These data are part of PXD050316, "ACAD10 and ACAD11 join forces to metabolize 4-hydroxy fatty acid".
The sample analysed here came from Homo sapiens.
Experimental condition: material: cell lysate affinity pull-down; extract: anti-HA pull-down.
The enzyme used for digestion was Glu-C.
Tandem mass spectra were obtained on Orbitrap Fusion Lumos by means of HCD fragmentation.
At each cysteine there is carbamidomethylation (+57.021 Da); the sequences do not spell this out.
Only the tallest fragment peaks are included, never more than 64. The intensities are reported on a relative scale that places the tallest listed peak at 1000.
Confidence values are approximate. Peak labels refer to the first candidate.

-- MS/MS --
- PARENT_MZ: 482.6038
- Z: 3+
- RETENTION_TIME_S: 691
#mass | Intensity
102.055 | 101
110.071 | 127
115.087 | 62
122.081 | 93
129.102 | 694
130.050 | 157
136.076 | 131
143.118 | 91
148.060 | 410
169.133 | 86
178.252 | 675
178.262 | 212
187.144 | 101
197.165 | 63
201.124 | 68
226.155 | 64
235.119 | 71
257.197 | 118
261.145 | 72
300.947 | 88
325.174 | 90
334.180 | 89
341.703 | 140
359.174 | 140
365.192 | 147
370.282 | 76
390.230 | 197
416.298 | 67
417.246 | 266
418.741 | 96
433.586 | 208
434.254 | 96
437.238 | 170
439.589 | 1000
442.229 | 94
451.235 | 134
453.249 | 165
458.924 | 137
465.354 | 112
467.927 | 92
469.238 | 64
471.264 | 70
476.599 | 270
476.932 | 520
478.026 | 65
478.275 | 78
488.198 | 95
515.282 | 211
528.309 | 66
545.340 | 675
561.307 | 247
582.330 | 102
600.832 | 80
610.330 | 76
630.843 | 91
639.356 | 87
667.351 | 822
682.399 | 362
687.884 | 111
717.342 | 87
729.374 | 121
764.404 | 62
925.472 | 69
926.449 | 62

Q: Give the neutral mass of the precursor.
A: Taking the proton mass 1.00728 off the m/z and then multiplying by 3 gives 1444.790 Da.

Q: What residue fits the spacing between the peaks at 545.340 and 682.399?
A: Observed 137.059, residue mass 137.059, matched to histidine (H).

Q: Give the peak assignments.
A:
ion	m/z
y1 +E	148.060
y3 +LR	417.246
y4 +K	545.340
y5 +H	682.399
y5^2	341.703
y6^2 +P	390.230
y7^2 +G	418.741
y10^2 +PST	561.307
y11^2 +R	639.356
y12^2 +P	687.884
y12^3	458.924
b6	610.330
b7 +G	667.351
b7^2	334.180
b8 +P	764.404
b9^2 +H	451.235
b10^2 +K	515.282
y1-H2O	130.050
y4-NH3	528.309
y11-NH3^2	630.843
b7-H2O^2	325.174
b9-H2O^2	442.229
p-H2O^3	476.599
p-NH3^3	476.932
int PH	235.119
Imm-E	102.055
Imm-H	110.071

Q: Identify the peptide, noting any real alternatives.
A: APRPSTGPHKLRE (confident, 99%)